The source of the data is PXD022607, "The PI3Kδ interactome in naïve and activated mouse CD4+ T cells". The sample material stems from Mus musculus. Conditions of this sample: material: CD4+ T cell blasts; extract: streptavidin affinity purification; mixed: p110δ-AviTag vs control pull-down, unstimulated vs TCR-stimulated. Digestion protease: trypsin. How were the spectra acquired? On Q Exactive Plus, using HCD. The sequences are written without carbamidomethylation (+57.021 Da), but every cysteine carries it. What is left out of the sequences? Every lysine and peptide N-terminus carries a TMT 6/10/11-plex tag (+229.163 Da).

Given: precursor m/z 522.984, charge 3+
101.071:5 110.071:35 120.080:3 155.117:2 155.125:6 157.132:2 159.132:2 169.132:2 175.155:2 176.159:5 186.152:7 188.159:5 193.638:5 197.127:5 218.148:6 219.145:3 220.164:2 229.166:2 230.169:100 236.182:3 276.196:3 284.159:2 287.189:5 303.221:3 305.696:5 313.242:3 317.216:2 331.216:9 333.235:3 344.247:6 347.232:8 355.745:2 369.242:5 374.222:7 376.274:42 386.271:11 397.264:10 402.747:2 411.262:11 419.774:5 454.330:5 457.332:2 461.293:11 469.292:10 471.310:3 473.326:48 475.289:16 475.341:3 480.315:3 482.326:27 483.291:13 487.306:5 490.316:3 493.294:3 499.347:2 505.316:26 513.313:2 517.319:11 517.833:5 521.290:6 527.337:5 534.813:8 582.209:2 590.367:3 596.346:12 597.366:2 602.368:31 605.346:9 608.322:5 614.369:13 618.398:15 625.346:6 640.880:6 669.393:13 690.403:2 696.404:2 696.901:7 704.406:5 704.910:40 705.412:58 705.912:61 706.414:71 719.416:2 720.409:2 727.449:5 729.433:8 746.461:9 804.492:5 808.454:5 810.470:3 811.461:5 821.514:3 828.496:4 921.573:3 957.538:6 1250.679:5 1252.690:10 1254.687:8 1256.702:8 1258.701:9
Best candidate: GSFSKPEK [confident]
PTMs: only the fixed ones | Molecular formula: C63[13C]12H122N13[15N]3O19 | Cleavages seen: 7 of 7 | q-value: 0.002 | Species: Mus musculus | Order not fixed by the main ion series: none
Annotated peaks:
cleaved tag: 230.169
y(1): 376.274
y(3): 602.368
y(2): 505.316
b(5)++: 483.291
b(2): 374.222
y(7)++: 640.880
b(3): 521.290
y(2)-H2O: 487.306
b(4): 608.322
b(1): 287.189
y(4)++: 480.315
y(4)-H2O++: 471.310
F immonium: 120.080
a(3): 493.294
y(6)++: 597.366